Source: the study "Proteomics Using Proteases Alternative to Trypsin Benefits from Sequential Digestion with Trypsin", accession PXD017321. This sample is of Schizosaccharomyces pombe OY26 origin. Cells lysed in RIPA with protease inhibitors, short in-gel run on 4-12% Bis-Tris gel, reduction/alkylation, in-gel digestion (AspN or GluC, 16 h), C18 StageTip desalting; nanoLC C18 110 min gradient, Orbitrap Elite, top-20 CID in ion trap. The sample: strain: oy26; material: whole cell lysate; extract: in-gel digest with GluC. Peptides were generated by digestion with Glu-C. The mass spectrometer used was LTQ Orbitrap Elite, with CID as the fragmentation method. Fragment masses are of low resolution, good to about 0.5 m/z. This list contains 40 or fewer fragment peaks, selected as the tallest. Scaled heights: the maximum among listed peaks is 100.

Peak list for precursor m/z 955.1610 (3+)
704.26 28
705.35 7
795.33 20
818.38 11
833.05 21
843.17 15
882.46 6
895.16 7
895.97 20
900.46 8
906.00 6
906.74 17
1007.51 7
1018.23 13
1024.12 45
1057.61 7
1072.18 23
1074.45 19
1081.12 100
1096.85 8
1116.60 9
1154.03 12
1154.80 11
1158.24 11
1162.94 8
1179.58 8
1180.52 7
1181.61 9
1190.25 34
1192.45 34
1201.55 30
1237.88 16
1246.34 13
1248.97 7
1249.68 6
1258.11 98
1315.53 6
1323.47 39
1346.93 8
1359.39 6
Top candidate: TASLLADSAFMAKLQKIQQNPGSIMAE
Probability correct: 90%
Competing matches: -
Theoretical neutral mass: 2862.4620 Da
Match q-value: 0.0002
Protein: Heat shock protein sti1 homolog (sti1, Q9USI5)
Organism: Schizosaccharomyces pombe
Measured neutral mass: 2862.461 Da
Fragment annotation: 704.26 is y7; 705.35 is y7 iso1; 818.38 is y8; 843.17 is y15 2+; 895.97 is b17 2+; 1074.45 is y10; 1096.85 is y20 2+; 1154.03 is y21 2+; 1179.58 is b12; 1180.52 is b12 iso1; 1201.55 is b23 2+; 1246.34 is y23 2+; 1258.11 is b24 2+; 1315.53 is y12; 1323.47 is b25 2+